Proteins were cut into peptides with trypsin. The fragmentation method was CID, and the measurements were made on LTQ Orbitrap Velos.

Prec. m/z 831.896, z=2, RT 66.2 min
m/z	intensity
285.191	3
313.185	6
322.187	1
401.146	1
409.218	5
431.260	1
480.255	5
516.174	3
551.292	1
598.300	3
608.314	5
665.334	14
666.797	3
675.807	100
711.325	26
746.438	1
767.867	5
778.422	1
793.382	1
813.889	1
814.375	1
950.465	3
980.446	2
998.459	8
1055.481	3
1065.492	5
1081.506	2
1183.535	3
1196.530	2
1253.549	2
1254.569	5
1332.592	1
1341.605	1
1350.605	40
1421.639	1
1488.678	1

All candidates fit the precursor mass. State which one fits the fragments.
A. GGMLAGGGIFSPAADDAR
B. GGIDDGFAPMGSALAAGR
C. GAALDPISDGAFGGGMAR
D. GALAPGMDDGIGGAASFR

Select D (GALAPGMDDGIGGAASFR). Compare the matched b and y ions: 1 for A, 1 for B, 5 for C and 24 for D.

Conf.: near certain
Peaks accounted for:
ion	m/z
a4	285.191
b4	313.185
y2	322.187
internal PGMD	401.146
y3	409.218
y4	480.255
internal PGMDD	516.174
y5	551.292
b7	598.300
y6	608.314
y7	665.334
y14-H2O++	666.797
y14++	675.807
y15++	711.325
y16++	767.867
y8	778.422
y10	950.465
b11-H2O	980.446
b11	998.459
b12	1055.481
y11	1065.492
b14	1183.535
y12	1196.530
y13	1253.549
b15	1254.569
y14-H2O	1332.592
b16	1341.605
y14	1350.605
y15	1421.639
b17	1488.678